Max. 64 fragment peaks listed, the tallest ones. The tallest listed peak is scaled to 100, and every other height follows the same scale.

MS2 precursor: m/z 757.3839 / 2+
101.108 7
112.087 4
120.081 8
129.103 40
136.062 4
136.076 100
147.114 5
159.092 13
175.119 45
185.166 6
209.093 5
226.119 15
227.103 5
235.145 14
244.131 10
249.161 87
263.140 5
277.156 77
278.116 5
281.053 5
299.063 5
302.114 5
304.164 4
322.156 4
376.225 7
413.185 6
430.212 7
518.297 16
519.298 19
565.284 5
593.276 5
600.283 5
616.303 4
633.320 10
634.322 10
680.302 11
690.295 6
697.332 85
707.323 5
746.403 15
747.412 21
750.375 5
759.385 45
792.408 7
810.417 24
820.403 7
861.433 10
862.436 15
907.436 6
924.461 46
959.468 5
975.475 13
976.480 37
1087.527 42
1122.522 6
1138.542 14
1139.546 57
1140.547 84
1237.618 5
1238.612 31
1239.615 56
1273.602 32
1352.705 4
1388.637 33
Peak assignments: y1 +R = 175.119, y2 +E = 304.164, y4 +TL = 518.297, y5 +D = 633.320, y6 +L = 746.403, y7 +D = 861.433, y8 +N = 975.475, y9 +Y = 1138.542, y10 +V = 1237.618, b2 +YL = 277.156, b3 +V = 376.225, y5-NH3 = 616.303, a2 = 249.161, immonium R-NH3 = 112.087, immonium Y = 136.076
Best match: YLVYNDLDTLER 0.99
Mods: none; Explained intensity: 32%; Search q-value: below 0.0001; Protein match: Small ribosomal subunit protein bS1m (MRP51, Q02950); Location: 62-73; Taxon: Saccharomyces cerevisiae

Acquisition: The sample was obtained from Saccharomyces cerevisiae. Recorded for this sample: material: mitochondria; genotype: wild type; method: Orbitrap Exploris 480, DDA positive mode. The proteins had been digested by trypsin. Fragmentation: HCD.